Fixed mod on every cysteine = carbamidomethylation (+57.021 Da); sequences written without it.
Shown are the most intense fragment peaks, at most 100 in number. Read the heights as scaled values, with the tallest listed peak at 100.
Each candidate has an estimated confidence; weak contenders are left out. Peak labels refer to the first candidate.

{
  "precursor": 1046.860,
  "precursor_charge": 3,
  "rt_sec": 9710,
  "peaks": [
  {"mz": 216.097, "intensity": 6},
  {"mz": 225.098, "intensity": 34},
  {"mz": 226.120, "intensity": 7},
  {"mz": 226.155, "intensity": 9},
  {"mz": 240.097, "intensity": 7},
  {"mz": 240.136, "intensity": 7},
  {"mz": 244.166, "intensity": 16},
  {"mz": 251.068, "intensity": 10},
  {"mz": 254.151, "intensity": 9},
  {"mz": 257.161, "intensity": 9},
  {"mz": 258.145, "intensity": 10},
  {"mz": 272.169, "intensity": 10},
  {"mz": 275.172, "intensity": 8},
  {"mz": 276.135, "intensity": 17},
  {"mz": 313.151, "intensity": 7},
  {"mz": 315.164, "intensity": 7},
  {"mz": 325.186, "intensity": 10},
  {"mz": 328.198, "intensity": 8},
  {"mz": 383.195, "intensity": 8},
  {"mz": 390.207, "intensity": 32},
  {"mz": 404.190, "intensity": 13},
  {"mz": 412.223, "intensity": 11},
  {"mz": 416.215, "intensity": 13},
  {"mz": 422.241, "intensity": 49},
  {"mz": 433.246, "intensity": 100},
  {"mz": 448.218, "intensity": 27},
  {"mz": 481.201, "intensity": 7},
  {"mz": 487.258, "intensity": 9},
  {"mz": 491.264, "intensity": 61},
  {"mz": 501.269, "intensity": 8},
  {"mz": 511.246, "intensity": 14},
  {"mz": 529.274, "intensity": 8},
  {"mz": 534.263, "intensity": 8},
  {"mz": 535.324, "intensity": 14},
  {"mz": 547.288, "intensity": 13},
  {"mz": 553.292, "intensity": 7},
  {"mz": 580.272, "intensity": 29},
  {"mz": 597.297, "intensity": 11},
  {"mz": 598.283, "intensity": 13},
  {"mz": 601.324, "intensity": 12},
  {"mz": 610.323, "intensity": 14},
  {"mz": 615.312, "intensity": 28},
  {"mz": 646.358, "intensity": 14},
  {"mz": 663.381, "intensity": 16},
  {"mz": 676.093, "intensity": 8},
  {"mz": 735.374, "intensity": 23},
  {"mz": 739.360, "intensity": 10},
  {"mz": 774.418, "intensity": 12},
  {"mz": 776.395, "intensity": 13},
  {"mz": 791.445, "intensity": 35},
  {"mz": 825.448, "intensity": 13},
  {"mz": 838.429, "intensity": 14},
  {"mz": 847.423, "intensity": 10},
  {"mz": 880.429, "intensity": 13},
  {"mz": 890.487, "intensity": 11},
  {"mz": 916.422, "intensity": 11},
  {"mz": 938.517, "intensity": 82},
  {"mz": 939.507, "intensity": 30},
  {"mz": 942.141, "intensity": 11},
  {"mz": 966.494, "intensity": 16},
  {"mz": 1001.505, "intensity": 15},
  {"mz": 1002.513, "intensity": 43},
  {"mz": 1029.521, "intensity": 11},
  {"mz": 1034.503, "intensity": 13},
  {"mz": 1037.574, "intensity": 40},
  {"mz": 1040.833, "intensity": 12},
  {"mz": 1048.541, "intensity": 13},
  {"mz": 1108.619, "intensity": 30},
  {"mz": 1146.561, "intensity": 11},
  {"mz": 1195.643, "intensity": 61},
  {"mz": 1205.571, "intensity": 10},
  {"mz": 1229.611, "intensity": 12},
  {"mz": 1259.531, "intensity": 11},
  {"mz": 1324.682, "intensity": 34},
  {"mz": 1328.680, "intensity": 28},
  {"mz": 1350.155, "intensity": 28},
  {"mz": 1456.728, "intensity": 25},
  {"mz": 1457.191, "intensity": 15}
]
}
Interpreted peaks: y(2) 275.172, y(3) 422.241, y(4) 535.324, y(5) 663.381, y(6) 791.445, y(7) 938.517, y(8) 1037.574, y(9) 1108.619, y(10) 1195.643, y(11) 1324.682, b(3) 328.198, b(4) 491.264, b(9) 1001.505, b(11) 1229.611, b(11)(2+) 615.312, b(12) 1328.680, b(13) 1456.728, y(2)-H2O 257.161, y(2)-NH3 258.145, y(5)-NH3 646.358, y(6)-NH3 774.418, b(25)-NH3(2+) 1350.155, precursor-NH3(3+) 1040.833, internal FQ 276.135, internal PPST 383.195, internal FQQ 404.190, internal STQV 416.215, internal PPSTQV 610.323, b(9)+i 1002.513
Best candidate: AKQYPPSTQVEVQNDGAESAVFQQLFQK via the M+1 peak (highly likely)
Modifications: none
Organism: Homo sapiens

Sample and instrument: The material is from Homo sapiens. Biopsies homogenized in sodium deoxycholate buffer, FASP trypsin digestion, ethyl acetate phase inversion cleanup; nanoLC C18 50 cm column, 225 min gradient, Q Exactive Plus positive mode DDA top12, technical triplicates. Recorded for this sample: material: colon mucosa biopsy (sigmoid); clinical group: ulcerative colitis (non-inflamed tissue); method: nanoLC C18, Q Exactive Plus, positive DDA, label-free. Proteolysis was carried out with trypsin. Spectra were acquired by HCD fragmentation.